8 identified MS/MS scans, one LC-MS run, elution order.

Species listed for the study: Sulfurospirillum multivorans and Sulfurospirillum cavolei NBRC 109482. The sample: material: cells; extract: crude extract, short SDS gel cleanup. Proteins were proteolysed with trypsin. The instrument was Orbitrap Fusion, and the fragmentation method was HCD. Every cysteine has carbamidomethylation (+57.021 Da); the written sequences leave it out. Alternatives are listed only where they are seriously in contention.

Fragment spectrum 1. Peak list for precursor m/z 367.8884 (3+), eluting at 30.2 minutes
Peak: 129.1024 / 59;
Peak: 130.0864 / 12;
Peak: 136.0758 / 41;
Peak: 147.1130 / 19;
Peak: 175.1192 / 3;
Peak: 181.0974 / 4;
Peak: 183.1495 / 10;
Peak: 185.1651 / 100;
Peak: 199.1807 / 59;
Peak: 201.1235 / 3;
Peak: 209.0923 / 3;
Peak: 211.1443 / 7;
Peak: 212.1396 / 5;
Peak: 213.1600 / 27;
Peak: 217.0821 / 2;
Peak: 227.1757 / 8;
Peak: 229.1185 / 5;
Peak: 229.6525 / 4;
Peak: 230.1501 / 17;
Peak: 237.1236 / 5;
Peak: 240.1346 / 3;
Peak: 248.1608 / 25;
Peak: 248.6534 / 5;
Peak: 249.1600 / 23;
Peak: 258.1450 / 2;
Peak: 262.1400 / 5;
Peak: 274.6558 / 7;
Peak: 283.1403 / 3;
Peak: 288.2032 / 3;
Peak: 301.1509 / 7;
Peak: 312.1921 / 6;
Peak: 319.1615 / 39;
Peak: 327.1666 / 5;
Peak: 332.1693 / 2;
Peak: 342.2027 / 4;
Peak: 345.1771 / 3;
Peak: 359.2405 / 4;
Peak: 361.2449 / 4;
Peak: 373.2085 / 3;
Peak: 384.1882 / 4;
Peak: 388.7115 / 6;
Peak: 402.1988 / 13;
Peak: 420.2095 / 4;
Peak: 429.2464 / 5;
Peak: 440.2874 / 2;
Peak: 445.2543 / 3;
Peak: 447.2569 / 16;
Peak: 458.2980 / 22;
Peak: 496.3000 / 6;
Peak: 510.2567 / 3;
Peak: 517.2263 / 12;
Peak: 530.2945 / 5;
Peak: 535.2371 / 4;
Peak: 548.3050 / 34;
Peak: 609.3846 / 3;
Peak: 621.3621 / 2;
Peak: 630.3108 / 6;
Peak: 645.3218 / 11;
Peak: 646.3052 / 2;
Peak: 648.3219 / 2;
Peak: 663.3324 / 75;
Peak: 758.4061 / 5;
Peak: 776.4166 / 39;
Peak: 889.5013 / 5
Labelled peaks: y1 +K = 147.1130, y2 +D = 262.1400, y3 +G = 319.1615, y4 +K = 447.2569, y5 +T = 548.3050, y5^2 = 274.6558, y6 +D = 663.3324, y6^2 = 332.1693, y7 +I = 776.4166, y7^2 = 388.7115, y8 +L = 889.5013, y8^2 = 445.2543, b2 +LV = 213.1600, y1-H2O = 129.1024, y1-NH3 = 130.0864, y3-H2O = 301.1509, y4-H2O = 429.2464, y5-H2O = 530.2945, y6-H2O = 645.3218, y6-NH3 = 646.3052, y7-H2O = 758.4061, a2 = 185.1651, internal LI-CO = 199.1807, internal ID-CO = 201.1235, internal TK-H2O = 212.1396, internal DT = 217.0821, internal LI = 227.1757, internal ID = 229.1185, internal TK = 230.1501, internal DTK-H2O = 327.1666, internal LID = 342.2027, internal DTK = 345.1771, internal DTKG = 402.1988
Match: LVLIDTKGDK
Chance of being right: 0.99
Mods: none | Formula: C49H88N12O16 | Backbone bonds with an ion: 8 of 9

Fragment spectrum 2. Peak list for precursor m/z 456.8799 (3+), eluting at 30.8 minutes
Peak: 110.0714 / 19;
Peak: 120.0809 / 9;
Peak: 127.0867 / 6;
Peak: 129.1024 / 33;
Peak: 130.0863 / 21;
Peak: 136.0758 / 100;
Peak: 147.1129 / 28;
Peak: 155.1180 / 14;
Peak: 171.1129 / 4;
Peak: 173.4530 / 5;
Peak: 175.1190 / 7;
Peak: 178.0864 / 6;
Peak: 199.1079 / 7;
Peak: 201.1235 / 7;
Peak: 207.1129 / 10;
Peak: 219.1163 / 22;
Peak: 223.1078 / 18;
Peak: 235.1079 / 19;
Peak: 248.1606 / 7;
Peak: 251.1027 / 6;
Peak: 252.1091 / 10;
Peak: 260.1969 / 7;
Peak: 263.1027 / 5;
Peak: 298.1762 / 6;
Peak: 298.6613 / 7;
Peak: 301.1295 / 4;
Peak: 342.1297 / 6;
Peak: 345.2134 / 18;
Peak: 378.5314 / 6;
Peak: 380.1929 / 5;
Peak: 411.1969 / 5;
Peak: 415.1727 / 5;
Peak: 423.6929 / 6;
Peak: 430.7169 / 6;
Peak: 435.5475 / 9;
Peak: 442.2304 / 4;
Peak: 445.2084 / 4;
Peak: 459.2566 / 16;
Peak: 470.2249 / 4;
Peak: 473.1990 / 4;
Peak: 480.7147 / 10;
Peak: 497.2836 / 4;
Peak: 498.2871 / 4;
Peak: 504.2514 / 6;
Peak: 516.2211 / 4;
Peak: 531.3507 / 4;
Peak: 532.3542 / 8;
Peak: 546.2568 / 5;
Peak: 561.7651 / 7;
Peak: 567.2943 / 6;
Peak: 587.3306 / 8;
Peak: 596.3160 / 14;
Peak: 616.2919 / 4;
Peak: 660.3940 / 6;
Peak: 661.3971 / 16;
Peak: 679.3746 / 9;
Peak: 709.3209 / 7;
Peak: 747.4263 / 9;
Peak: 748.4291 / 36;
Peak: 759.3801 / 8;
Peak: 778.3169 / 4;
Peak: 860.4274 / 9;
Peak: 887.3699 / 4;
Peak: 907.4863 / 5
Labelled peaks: y1 +K = 147.1129, y2 +T = 248.1606, y3 +P = 345.2134, y4 +N = 459.2566, y5 +H = 596.3160, y5^2 = 298.6613, y6 +Y = 759.3801, y6^2 = 380.1929, y7 +T = 860.4274, y7^2 = 430.7169, y8^2 +F = 504.2514, y9^2 +D = 561.7651, y1-H2O = 129.1024, y1-NH3 = 130.0863, y4-NH3 = 442.2304, b4-CH4SO = 445.2084, b5-CH4SO = 546.2568, b6-CH4SO = 709.3209, a2 = 219.1163, precursor-CH4SO^3 = 435.5475, internal PT-CO = 171.1129, internal PT = 199.1079, internal DF-CO = 235.1079, internal HN = 252.1091, internal DF = 263.1027, internal YH = 301.1295, internal YHN = 415.1727, internal TYHN = 516.2211, imm(H) = 110.0714, imm(F) = 120.0809, imm(Y) = 136.0758
Match: M(+15.99)VDFTYHNPTK
Chance of being right: 0.99
Mods: oxidation on M1 | Formula: C61H89N15O19S | Backbone bonds with an ion: 9 of 10

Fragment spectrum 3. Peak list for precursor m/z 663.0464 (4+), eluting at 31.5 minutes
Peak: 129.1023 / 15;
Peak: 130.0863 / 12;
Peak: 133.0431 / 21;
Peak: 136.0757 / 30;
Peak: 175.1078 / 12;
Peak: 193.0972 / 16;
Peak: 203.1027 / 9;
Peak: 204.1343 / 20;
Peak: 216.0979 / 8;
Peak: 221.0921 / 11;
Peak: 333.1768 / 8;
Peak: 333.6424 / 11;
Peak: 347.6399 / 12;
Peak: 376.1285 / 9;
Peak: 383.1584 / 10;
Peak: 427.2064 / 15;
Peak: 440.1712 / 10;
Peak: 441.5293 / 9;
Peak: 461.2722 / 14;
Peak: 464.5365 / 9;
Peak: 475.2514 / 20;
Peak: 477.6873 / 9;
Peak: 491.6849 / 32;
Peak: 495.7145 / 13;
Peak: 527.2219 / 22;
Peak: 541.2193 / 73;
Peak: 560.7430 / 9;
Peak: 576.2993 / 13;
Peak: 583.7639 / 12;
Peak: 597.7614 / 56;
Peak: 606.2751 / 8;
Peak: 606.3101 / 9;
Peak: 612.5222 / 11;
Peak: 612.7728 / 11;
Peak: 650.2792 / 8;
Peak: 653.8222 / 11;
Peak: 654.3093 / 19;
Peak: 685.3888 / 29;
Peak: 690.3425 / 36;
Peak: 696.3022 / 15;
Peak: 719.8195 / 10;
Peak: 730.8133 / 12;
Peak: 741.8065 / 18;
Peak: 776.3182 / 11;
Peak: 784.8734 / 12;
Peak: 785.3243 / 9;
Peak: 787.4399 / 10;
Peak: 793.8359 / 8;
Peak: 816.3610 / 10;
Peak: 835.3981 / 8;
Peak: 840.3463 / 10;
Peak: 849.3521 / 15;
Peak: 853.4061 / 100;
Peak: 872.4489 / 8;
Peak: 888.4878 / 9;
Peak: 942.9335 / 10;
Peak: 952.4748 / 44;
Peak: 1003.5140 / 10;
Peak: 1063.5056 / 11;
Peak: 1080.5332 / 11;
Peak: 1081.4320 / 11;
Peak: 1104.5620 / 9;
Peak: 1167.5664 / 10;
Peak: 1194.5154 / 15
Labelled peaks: y2 +GK = 204.1343, y3 +E = 333.1768, y4 +K = 461.2722, y5 +D = 576.2993, y6 +N = 690.3425, y7 +Y = 853.4061, y7^2 = 427.2064, y8 +V = 952.4748, y9 +Q = 1080.5332, y10 +S = 1167.5664, y13^2 +IQC = 784.8734, y16^2 +GCV = 942.9335, y21^3 = 816.3610, y21^4 = 612.5222, b2 +TT = 203.1027, b6^2 = 347.6399, b7^2 +A = 383.1584, b9^2 +GC = 491.6849, b10 +V = 1081.4320, b10^2 = 541.2193, b11 +I = 1194.5154, b11^2 = 597.7614, b12^3 +Q = 441.5293, b13^2 +C = 741.8065, b14^2 +S = 785.3243, b15^2 +Q = 849.3521, y1-H2O = 129.1023, y1-NH3 = 130.0863, y7-H2O = 835.3981, y9-NH3 = 1063.5056, y12-NH3^2 = 719.8195, b14-H2O^2 = 776.3182, b15-H2O^2 = 840.3463, a2 = 175.1078, internal SQ = 216.0979, internal QCS = 376.1285, imm(C(cam)) = 133.0431, imm(Y) = 136.0757, y21^4+i = 612.7728
Match: TTHGCHAGCVIQCSQVYNDKEGK
Chance of being right: 0.99
Mods: only the fixed ones | Formula: C107H169N35O38S3 | Backbone bonds with an ion: 16 of 22 | Source protein: Aldehyde ferredoxin oxidoreductase (aor, A0AA86AMM1)

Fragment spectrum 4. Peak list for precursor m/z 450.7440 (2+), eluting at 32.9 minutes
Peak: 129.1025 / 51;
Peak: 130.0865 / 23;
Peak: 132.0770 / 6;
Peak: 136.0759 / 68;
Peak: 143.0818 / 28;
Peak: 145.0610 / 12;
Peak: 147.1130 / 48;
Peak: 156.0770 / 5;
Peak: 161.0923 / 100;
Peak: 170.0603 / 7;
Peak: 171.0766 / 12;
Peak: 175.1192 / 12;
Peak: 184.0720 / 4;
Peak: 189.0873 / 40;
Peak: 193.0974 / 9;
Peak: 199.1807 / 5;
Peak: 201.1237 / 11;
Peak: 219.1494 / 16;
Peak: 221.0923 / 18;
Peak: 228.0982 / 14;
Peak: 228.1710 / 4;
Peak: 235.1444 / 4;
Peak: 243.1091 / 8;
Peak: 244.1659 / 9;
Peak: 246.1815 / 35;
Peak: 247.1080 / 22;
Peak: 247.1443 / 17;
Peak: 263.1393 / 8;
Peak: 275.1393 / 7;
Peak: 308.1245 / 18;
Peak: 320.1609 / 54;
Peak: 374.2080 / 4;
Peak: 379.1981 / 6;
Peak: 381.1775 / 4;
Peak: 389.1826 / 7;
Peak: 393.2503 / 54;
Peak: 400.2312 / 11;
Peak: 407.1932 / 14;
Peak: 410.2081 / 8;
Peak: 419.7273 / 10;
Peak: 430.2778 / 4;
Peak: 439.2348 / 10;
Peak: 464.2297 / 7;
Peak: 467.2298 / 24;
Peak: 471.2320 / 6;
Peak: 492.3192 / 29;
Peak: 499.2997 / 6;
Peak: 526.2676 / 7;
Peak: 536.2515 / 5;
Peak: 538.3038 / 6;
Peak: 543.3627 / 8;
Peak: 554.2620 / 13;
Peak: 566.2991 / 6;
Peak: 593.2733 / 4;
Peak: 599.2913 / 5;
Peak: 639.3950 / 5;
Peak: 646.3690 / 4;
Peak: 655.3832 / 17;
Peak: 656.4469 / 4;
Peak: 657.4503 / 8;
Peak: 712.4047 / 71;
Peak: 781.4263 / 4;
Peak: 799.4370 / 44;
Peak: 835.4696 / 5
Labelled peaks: y1 +K = 147.1130, y2 +V = 246.1815, y3 +F = 393.2503, y4 +V = 492.3192, y5 +Y = 655.3832, y6 +G = 712.4047, y7 +S = 799.4370, b2 +TS = 189.0873, y1-H2O = 129.1025, y1-NH3 = 130.0865, y2-H2O = 228.1710, y7-H2O = 781.4263, b2-H2O = 171.0766, b3-H2O = 228.0982, a2 = 161.0923, internal SG = 145.0610, internal GY-CO = 193.0974, internal VF-CO = 219.1494, internal GY = 221.0923, internal YV-CO = 235.1444, internal VF = 247.1443, internal YV = 263.1393, internal SGY = 308.1245, internal GYV = 320.1609, internal SGYV = 407.1932, internal YVF = 410.2081, internal GYVF = 467.2298, imm(Y) = 136.0759
Match: TSGYVFVK
Chance of being right: 0.99
Mods: none | Formula: C43H65N9O12 | Backbone bonds with an ion: 7 of 7

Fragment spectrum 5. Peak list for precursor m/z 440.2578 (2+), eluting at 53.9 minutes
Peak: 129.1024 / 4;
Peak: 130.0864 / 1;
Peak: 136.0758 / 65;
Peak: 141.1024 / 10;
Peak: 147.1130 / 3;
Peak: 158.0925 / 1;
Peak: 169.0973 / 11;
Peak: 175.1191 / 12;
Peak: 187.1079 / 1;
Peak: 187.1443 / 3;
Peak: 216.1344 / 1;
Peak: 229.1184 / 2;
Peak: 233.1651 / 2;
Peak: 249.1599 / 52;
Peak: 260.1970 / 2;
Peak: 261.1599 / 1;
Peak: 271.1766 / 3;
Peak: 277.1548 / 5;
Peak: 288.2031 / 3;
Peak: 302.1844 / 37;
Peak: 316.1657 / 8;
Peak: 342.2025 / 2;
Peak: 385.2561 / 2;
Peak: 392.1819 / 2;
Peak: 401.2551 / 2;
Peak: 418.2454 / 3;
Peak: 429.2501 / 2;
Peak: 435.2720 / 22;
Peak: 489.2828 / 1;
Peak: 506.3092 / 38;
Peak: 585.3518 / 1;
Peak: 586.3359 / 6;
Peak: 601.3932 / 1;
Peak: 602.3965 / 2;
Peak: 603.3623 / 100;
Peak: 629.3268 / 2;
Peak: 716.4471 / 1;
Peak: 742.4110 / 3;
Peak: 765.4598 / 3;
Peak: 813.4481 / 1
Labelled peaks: y1 +R = 175.1191, y2 +L = 288.2031, y3 +F = 435.2720, y4 +A = 506.3092, y5 +P = 603.3623, y5^2 = 302.1844, y6 +L = 716.4471, b2 +YL = 277.1548, y1-NH3 = 158.0925, y2-NH3 = 271.1766, y3-NH3 = 418.2454, y4-NH3 = 489.2828, y5-NH3 = 586.3359, a2 = 249.1599, internal PA-CO = 141.1024, internal PA = 169.0973, internal FL-CO = 233.1651, internal FL = 261.1599, internal PAF = 316.1657, internal LPAF = 429.2501, imm(Y) = 136.0758
Match: YLPAFLR
Chance of being right: 0.99
Mods: none | Formula: C44H66N10O9 | Backbone bonds with an ion: 6 of 6 | Source protein: SapC-like S-layer protein (SMUL_2210, A0AA86DYN3)

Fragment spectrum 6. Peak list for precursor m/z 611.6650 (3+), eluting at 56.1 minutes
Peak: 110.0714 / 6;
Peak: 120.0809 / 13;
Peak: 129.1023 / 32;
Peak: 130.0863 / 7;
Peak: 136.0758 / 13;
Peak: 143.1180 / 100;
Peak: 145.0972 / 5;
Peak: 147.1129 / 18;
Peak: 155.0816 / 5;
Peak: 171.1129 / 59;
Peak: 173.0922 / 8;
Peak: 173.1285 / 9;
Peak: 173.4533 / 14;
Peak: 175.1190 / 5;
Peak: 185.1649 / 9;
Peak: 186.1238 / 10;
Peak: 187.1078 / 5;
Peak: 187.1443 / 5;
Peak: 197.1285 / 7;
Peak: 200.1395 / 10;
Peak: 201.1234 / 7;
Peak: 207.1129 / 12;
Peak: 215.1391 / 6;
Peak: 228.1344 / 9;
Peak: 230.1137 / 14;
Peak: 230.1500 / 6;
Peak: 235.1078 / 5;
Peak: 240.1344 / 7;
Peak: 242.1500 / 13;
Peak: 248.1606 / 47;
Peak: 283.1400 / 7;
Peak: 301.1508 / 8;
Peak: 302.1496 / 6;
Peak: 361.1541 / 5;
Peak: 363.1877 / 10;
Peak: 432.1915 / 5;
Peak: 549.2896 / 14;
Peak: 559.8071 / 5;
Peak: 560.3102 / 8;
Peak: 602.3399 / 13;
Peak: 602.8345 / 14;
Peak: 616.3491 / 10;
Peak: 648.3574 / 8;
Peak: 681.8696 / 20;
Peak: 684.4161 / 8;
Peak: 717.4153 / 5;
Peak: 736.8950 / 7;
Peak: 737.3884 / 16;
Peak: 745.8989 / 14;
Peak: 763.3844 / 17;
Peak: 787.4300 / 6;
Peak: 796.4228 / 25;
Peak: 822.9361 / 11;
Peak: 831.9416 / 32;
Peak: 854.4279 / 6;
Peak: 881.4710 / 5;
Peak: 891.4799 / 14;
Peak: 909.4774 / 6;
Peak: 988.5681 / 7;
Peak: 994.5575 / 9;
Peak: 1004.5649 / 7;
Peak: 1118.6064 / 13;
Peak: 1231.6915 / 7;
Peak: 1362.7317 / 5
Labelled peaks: y1 +K = 147.1129, y2 +T = 248.1606, y3 +D = 363.1877, y5 +SV = 549.2896, y6 +V = 648.3574, y7 +D = 763.3844, y8 +K = 891.4799, y9 +L = 1004.5649, y10 +N = 1118.6064, y10^2 = 559.8071, y11 +L = 1231.6915, y11^2 = 616.3491, y12 +M = 1362.7317, y12^2 = 681.8696, y13^2 +Q = 745.8989, y14^2 +T = 796.4228, y15^2 +A = 831.9416, b2 +GL = 171.1129, b3 +A = 242.1500, y1-H2O = 129.1023, y1-NH3 = 130.0863, y2-H2O = 230.1500, y3-H2O^2 = 173.0922, y13-H2O^2 = 736.8950, y13-NH3^2 = 737.3884, y15-H2O^2 = 822.9361, a2 = 143.1180, internal VS = 187.1078, internal LN-CO = 200.1395, internal LN = 228.1344, internal TQ = 230.1137, internal ATQ-H2O = 283.1400, internal ATQ = 301.1508, internal TQM = 361.1541, internal ATQM = 432.1915
Match: GLATQMLNLKDVSVDTK
Chance of being right: 0.99
Mods: none | Formula: C78H137N21O27S | Backbone bonds with an ion: 14 of 16 | Source protein: DUF945 domain-containing protein (SMUL_0595, A0AA86AJI4)

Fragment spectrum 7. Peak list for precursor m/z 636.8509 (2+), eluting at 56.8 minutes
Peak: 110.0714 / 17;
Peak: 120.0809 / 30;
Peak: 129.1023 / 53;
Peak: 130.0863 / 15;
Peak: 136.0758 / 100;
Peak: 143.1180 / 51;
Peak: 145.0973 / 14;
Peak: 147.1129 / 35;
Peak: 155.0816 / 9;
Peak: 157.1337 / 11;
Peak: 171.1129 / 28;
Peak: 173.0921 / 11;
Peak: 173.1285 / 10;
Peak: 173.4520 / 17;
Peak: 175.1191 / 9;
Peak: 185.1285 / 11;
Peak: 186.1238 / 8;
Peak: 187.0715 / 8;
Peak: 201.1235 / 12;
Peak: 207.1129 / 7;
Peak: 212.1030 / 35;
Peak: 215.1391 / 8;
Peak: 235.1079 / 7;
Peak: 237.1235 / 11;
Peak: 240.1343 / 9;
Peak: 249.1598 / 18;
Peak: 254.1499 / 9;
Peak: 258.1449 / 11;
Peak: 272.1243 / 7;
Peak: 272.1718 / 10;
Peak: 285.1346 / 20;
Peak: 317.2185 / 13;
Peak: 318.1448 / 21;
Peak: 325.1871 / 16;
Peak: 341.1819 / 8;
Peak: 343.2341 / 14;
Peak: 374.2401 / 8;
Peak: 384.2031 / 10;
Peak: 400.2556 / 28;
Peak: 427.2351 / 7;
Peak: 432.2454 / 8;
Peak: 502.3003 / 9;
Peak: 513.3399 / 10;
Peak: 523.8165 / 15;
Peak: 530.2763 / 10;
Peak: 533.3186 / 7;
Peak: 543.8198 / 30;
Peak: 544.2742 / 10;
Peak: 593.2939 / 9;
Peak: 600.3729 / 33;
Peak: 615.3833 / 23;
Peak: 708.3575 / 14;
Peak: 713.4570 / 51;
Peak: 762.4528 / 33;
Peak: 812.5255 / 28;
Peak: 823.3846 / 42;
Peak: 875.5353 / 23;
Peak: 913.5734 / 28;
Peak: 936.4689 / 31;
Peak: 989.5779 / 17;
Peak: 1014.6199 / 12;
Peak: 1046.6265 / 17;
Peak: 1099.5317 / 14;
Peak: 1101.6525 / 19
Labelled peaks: y1 +K = 147.1129, y3 +NL = 374.2401, y4 +Q = 502.3003, y5 +I = 615.3833, y6 +F = 762.4528, y7 +L = 875.5353, y8 +N = 989.5779, y9^2 +P = 543.8198, b2 +AD = 187.0715, y1-H2O = 129.1023, y1-NH3 = 130.0863, imm(F) = 120.0809
Match: ADPNLFIQNLK
Chance of being right: 0.99
Mods: none | Formula: C58H93N15O17 | Backbone bonds with an ion: 8 of 10 | Source protein: AAA ATPase (SMUL_1044, A0AA86DZ26)

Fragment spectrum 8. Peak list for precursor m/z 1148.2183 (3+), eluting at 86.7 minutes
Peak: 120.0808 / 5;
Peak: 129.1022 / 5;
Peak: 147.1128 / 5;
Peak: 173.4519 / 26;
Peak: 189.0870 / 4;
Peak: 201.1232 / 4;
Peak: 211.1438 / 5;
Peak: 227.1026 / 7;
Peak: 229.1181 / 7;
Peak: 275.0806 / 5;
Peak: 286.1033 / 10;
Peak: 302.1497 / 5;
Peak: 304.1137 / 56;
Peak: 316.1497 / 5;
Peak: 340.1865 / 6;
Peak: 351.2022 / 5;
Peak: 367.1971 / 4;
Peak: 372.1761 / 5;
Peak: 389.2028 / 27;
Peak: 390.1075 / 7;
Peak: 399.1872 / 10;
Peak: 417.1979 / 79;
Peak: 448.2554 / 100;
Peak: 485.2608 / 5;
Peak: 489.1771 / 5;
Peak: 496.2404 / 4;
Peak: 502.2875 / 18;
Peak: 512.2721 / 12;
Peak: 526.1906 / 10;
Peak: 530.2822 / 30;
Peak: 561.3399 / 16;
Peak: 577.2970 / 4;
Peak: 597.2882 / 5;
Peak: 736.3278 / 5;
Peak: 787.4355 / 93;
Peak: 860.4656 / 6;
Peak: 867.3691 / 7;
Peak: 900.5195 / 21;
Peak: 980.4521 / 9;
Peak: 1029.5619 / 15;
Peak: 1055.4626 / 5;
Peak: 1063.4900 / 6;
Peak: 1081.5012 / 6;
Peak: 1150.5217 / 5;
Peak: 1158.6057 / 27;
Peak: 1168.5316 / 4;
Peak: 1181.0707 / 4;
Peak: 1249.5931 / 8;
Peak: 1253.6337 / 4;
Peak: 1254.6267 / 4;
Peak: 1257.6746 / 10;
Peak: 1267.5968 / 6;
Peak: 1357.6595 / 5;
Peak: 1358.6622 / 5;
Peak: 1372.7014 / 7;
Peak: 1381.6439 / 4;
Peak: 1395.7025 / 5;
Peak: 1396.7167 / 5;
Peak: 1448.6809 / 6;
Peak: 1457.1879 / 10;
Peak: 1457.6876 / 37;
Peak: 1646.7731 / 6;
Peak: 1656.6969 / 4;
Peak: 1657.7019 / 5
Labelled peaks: y1 +K = 147.1128, y3 +GF = 351.2022, y4 +P = 448.2554, y5 +L = 561.3399, y7 +PE = 787.4355, y8 +L = 900.5195, y9 +E = 1029.5619, y10 +E = 1158.6057, y11 +V = 1257.6746, y12 +D = 1372.7014, y14 +NC = 1646.7731, y25^2 = 1457.1879, b2 +TS = 189.0870, b3 +D = 304.1137, b4 +L = 417.1979, b5 +I = 530.2822, b9 = 1055.4626, y1-H2O = 129.1022, y25-NH3^2 = 1448.6809, b3-H2O = 286.1033, b4-H2O = 399.1872, b5-H2O = 512.2721, a4 = 389.2028, a5 = 502.2875, internal DL-CO = 201.1232, internal IP = 211.1438, internal PE = 227.1026, internal DL = 229.1181, internal NC = 275.0806, internal PGF = 302.1497, internal SDL = 316.1497, internal ELP = 340.1865, internal EEL = 372.1761, internal NCD = 390.1075, internal VNCD = 489.1771, internal PMCH = 526.1906, internal PMCHPL = 736.3278, imm(F) = 120.0808
Match: TSDLIPMCHPLMLTSVNCDVEELPELPGFK
Chance of being right: 0.99
Mods: only the fixed ones | Formula: C150H240N36O48S4 | Backbone bonds with an ion: 16 of 29 | Source protein: Cyclic pyranopterin monophosphate synthase (moaC, A0AA86DZJ4)